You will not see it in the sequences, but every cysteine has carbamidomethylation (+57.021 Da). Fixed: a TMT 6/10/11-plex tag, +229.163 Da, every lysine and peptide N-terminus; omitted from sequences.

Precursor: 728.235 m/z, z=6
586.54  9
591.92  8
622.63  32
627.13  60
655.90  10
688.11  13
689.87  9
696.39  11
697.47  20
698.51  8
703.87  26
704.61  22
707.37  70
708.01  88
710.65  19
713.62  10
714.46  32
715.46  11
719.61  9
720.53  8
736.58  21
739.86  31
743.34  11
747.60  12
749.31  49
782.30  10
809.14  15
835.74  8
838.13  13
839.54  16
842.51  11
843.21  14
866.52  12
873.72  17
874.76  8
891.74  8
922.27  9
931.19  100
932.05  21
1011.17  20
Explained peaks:
- 586.54: y3 +PLK
- 714.46: y4 +Q
- 835.74: y16+++
- 931.19: b12++
- 1011.17: b13++ +C
- 749.31: b15+++ +HS
- 697.47: y4-NH3
- 698.51: y4-NH3 iso1
- 715.46: y4 iso1
Peptide: SLENETLNKEEDCHSPTSKPPKPDQPLK (confidence 90%)
Elemental formula: C176[13C]20H320N43[15N]5O60S
Explained intensity: 29%
Bonds covered: 5 of 27
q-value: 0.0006
From protein: Eukaryotic translation initiation factor 4B (EIF4B, P23588)
Measured neutral mass: 4363.366 Da
Residues whose order the peaks leave open: S1-D12, H14-S15, P16-D24, P26-K28

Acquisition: Source organism: Homo sapiens. Sample details: fraction: 5. Protein cleavage by trypsin. The peptide ions were fragmented by CID; the mass spectrometer was Orbitrap Fusion Lumos. MS2 resolution: low (0.5 m/z tolerance).